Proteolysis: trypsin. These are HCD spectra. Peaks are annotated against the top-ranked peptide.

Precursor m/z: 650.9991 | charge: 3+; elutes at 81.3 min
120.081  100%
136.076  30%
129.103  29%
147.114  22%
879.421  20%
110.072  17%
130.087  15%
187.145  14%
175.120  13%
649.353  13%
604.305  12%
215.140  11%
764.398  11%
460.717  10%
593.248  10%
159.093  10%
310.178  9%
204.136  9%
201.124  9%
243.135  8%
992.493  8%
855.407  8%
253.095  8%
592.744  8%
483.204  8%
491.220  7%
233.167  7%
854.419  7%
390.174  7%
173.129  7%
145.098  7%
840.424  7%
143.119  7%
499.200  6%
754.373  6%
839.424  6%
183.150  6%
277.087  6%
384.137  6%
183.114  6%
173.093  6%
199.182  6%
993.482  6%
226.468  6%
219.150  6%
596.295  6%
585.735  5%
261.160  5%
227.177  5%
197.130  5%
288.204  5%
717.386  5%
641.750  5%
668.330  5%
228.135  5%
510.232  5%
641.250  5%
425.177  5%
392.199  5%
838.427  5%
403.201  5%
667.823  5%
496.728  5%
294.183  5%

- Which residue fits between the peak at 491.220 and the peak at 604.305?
  The distance between the peaks is 113.085, which fits the residue mass of leucine or isoleucine (L/I), 113.084.

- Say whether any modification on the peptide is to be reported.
  Yes, record oxidation on M3.

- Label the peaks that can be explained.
  147.11 y1 +K | 204.14 y2 +G | 764.40 y7 | 879.42 y8 +D | 215.14 b2 +TL | 491.22 b4 +M(ox)E | 604.31 b5 +L | 717.39 b6 +L | 129.10 y1-H2O | 130.09 y1-NH3 | 197.13 b2-H2O | 187.15 a2 | 390.17 int LM(ox)E | 120.08 immonium F

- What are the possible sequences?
  TLM(ox)ELLNQLDGFDQLGK, firm

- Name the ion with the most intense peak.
  The ion at m/z 120.081 is immonium F, corresponding to the immonium ion of phenylalanine.

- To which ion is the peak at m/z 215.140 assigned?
  That peak, m/z 215.140, is b2: the first 2 residues (TL), charge 1+.